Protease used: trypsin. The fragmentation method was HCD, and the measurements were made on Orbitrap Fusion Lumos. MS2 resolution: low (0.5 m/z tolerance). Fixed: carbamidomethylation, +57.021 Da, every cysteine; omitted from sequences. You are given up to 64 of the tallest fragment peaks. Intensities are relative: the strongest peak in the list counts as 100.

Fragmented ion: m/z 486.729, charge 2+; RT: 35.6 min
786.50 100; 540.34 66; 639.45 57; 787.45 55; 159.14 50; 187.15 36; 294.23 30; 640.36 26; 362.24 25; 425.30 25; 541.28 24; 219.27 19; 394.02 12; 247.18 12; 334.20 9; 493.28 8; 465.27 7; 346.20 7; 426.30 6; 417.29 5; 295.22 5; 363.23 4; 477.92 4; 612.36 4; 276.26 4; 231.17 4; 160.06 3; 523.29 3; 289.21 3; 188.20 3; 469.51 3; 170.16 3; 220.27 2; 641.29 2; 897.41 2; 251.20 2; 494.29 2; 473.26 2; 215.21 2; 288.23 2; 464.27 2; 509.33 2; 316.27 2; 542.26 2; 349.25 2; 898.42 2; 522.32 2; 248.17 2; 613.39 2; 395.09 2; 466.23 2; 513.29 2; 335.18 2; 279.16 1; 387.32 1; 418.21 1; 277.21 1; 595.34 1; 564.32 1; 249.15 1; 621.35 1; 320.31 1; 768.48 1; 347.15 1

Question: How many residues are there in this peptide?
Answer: Residue count: 8.

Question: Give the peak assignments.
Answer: a2 159.14; b2-17 170.16; b2 187.15; y2-18 276.26; y2 294.23; b3 334.20; y6(2+) 394.02; y3 425.30; y3 iso1 426.30; p-18(2+) 477.92; y4-17 523.29; y4 540.34; y4 iso1 541.28; y5 639.45; y5 iso1 640.36; y6 786.50; y6 iso1 787.45; y7-18 897.41; y7-18 iso1 898.42

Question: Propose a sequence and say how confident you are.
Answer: {"GEFVDMFK": 0.99}

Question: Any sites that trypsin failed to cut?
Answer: No missed sites.

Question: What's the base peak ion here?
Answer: m/z 786.50 is y6: the last 6 residues (FVDMFK), charge 1+.

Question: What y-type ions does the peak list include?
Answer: y2, y3, y4, y5 and y6.